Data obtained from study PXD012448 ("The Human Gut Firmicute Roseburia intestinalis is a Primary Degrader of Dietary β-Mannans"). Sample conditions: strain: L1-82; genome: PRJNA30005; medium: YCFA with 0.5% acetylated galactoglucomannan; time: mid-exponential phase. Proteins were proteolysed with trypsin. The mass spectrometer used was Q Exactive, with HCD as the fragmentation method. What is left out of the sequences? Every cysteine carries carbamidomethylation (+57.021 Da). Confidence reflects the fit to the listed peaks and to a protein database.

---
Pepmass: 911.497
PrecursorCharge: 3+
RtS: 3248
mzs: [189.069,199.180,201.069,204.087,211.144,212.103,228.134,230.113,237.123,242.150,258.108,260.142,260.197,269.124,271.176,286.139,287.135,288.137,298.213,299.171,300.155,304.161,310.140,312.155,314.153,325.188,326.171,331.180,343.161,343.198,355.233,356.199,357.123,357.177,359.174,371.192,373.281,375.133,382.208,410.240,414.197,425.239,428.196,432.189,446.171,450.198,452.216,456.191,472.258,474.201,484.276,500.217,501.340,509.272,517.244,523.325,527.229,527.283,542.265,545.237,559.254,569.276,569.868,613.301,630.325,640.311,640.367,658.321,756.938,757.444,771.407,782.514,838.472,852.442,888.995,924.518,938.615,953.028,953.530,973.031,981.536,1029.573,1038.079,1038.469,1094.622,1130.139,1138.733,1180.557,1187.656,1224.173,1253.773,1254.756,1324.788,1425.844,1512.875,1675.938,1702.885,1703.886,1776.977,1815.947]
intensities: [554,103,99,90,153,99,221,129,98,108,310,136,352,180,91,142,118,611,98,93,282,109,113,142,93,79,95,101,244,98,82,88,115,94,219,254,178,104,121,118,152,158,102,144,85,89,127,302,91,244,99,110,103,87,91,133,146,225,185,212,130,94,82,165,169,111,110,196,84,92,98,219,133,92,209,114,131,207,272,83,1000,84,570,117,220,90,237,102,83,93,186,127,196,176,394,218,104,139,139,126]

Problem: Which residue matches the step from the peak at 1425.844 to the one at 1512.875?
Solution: That is a gap of 87.031, so it matches serine (S) (residue mass 87.032).

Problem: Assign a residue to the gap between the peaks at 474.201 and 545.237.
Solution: The interval measures 71.036 and matches alanine (A), residue mass 71.037.

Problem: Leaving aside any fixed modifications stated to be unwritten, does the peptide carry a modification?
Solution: No reportable modification.

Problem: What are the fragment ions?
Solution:
mz,ion
189.069,b2
212.103,GAT-H2O internal
228.134,GVA internal
230.113,GAT internal
242.150,LQ internal
258.108,ADA internal
260.142,a3
260.197,y2
286.139,VAD internal
287.135,GGAT internal
288.137,b3
298.213,ALL internal
299.171,LGGA internal
300.155,DAL internal
331.180,a4
343.161,GVAD internal
355.233,LQL internal
357.177,VADA internal
359.174,b4
371.192,ADAL internal
373.281,y3
410.240,PALQ internal
456.191,b5-H2O
474.201,b5
501.340,y4
517.244,a6
523.325,PALQL internal
527.229,b6-H2O
545.237,b6
569.868,y10++
630.325,a7
640.311,b7-H2O
658.321,b7
756.938,y14++
757.444,y14++ M+1
771.407,b8
782.514,y7
838.472,y15++
888.995,y16++
924.518,y17++
938.615,y8
953.028,y18++
953.530,y18++ M+1
973.031,y19-NH3++
981.536,y19++
1029.573,y20-NH3++
1038.079,y20++
1094.622,y21++
1130.139,y22++
1138.733,y10
1187.656,y23++
1324.788,y12
1425.844,y13
1512.875,y14
1675.938,y15
1776.977,y16

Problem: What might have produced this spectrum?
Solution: MGVADALLGGATYSTADTVRPALQLIK - almost certain, 99%

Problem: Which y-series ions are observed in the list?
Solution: y2, y3, y4, y7, y8, y10, y12, y13, y14, y15, y16, y17, y18, y19, y20, y21, y22 and y23.

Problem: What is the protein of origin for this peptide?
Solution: Phosphate acetyltransferase (pta, C7GFE6), residues 134 to 160.

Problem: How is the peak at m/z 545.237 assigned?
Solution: The peak at m/z 545.237 belongs to b6, i.e. the first 6 residues (MGVADA), charge 1+.

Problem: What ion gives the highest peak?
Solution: m/z 981.536 is assigned as y19++, that is, the last 19 residues (GGATYSTADTVRPALQLIK), charge 2+.